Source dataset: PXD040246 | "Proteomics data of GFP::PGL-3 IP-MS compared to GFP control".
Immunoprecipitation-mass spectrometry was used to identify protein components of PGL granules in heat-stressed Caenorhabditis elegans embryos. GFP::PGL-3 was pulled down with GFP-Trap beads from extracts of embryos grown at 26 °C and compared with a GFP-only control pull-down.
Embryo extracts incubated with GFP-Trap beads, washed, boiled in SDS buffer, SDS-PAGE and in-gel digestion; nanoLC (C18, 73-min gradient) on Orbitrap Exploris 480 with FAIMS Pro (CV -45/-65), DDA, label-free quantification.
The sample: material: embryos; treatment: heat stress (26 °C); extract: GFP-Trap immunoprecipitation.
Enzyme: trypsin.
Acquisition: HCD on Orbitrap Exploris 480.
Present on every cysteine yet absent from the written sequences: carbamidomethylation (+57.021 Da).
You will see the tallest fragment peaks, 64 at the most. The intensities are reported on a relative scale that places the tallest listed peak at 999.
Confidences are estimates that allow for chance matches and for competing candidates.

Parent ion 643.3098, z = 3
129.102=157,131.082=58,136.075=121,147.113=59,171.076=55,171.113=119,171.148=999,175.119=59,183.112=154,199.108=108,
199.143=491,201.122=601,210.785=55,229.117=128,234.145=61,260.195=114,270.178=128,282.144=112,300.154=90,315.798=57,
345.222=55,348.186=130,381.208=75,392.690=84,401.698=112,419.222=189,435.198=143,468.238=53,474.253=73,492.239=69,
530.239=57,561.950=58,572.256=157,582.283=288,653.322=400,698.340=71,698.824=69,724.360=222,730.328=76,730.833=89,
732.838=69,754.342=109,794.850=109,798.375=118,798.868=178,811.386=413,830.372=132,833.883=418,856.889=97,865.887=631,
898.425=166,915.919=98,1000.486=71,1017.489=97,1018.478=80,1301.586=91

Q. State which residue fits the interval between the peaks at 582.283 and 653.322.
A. Difference 71.039, in line with alanine (A) (residue mass 71.037).

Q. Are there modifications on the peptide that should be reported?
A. Modifications to report: none.

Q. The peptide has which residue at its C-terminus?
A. Lysine, i.e. K.

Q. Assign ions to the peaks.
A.
| m/z | ion |
|---|---|
| 147.113 | y1 |
| 234.145 | y2 |
| 348.186 | y3 |
| 419.222 | y4 |
| 582.283 | y5 |
| 653.322 | y6 |
| 724.360 | y7 |
| 811.386 | y8 |
| 898.425 | y9 |
| 1301.586 | y13 |
| 229.117 | b2 |
| 129.102 | y1-H2O |
| 201.122 | a2 |
| 282.144 | PTT-H2O internal |
| 300.154 | PTT internal |
| 136.075 | immonium Y |

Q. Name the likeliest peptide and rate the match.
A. EVPTTVSTNTSSAAYANSK 0.99

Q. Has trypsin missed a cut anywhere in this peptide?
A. The peptide contains none.

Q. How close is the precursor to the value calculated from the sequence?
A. Expected m/z 643.3130; deviation -4.9 ppm.